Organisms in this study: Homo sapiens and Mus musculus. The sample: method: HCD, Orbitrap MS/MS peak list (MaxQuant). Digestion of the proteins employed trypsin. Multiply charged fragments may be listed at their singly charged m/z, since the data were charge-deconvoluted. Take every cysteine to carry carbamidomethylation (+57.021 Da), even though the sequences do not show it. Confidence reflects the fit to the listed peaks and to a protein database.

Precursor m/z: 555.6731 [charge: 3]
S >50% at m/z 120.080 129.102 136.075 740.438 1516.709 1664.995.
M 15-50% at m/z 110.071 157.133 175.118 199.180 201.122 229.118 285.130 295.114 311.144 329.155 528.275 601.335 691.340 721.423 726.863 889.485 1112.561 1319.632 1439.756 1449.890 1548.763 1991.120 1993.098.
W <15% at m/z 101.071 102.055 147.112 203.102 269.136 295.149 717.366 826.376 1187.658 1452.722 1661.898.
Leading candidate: VEIKDVKLPVQLQR [low, 60%]
Measured neutral mass: 1663.997 Da
Explained peaks: 101.071 (immonium Q), 102.055 (immonium E), 175.118 (y1), 201.122 (a2), 229.118 (b2), 740.438 (y6), 1664.995 (parent)